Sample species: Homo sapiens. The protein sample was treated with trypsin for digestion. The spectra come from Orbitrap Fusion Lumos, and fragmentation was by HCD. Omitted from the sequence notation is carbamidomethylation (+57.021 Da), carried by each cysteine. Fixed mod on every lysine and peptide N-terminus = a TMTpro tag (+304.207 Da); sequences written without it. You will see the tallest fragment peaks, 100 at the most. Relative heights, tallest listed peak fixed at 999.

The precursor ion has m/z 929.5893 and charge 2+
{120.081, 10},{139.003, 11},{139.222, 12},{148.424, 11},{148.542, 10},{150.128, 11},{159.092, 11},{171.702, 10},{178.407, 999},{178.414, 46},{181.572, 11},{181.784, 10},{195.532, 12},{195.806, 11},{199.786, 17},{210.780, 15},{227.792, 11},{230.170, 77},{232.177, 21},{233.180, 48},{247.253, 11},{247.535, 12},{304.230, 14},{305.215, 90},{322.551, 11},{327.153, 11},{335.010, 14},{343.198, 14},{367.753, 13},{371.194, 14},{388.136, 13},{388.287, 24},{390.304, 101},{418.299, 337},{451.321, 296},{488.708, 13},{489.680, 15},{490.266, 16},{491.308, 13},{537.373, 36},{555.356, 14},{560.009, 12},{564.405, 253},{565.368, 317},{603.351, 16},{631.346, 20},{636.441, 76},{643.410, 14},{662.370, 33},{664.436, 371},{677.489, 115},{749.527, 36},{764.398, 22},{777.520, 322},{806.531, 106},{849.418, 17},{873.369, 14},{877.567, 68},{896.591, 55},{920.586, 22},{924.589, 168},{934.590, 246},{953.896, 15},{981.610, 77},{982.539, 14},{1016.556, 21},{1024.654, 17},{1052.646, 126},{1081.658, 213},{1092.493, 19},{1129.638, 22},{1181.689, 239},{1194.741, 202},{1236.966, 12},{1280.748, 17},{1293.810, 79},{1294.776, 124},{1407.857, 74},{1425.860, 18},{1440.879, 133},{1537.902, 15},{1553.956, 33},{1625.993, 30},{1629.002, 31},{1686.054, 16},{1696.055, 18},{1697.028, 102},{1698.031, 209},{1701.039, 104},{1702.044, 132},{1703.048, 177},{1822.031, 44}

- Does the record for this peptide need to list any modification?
  No, none.

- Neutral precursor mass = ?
  M = (m/z − 1.00728) × 2 = 1857.164 Da.

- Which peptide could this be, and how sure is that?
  {"LFVLFGAEILK": "99%"}

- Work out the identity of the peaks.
  b3 (664.436) | b1 (418.299) | b4 (777.520) | b2 (565.368) | y1 (451.321) | y2 (564.405) | y6 (934.590) | b8 (1181.689) | y7 (1081.658) | y8 (1194.741) | b5 (924.589) | y10 (1440.879) | b7 (1052.646) | b9 (1294.776) | y3 (677.489) | y4 (806.531) | a1 (390.304) | cleaved tag (305.215) | y9 (1293.810) | b6 (981.610) | a3 (636.441) | b10 (1407.857) | y5 (877.567) | a5 (896.591) | a4 (749.527) | a2 (537.373) | p-H2O++ (920.586) | a7 (1024.654) | internal GAEI (371.194) | imm. F (120.081)

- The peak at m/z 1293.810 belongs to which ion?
  The annotation at m/z 1293.810 is y9, which stands for the last 9 residues (VLFGAEILK), charge 1+.

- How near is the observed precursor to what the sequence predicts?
  Error in ppm: +0.8 (calculated m/z 929.5885).

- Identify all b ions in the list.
  b1, b2, b3, b4, b5, b6, b7, b8, b9 and b10.

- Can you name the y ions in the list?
  y1, y2, y3, y4, y5, y6, y7, y8, y9 and y10.